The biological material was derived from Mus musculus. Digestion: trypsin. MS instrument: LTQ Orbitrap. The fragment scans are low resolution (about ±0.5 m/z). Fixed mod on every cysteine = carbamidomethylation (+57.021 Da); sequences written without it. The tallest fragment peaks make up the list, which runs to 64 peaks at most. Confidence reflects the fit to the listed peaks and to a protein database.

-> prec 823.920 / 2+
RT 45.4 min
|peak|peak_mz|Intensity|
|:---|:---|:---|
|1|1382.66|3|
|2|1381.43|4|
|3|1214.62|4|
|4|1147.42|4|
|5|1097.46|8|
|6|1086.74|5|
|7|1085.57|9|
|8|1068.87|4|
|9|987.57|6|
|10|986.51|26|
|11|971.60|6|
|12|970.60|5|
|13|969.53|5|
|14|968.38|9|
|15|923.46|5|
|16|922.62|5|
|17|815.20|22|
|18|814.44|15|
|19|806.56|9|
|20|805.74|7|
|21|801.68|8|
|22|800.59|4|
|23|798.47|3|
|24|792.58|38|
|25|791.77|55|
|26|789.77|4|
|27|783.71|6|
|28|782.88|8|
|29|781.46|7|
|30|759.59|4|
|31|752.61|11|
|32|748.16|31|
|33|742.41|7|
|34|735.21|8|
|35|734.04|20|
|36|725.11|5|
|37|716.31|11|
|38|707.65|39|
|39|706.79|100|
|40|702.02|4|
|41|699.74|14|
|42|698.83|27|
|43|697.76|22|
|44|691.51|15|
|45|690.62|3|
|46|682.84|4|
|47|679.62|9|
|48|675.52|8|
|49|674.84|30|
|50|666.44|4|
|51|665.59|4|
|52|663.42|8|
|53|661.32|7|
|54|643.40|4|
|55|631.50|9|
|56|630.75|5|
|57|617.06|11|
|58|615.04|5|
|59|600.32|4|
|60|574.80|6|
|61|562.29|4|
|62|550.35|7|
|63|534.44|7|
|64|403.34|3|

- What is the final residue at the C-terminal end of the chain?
  It is lysine (K).

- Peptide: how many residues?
  Its length is 14 residues.

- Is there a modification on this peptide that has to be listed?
  Yes - oxidation on M11 and a heavy SILAC label on K14.

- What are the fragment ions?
  403.34 = y3 +HIK[Label:13C(6)], 550.35 = y4 +M[Oxidation], 679.62 = y5 +E, 986.51 = y8 +GLH, 1085.57 = y9 +V, 1214.62 = y10 +E, 706.79 = y12++ +PT, 742.41 = y13++ +A, 562.29 = b5, 968.38 = b9, 1097.46 = b10 +E, 1381.43 = b12 +M[Oxidation]H, 691.51 = b12++, 748.16 = b13++ +I, 798.47 = y6-H2O, 643.40 = b6-H2O, 815.20 = precursor-H2O++, 987.57 = y8 13C, 1086.74 = y9 13C

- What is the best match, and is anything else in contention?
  {"YAPTEVGLHEM[Oxidation]HIK[Label:13C(6)]": "very high"}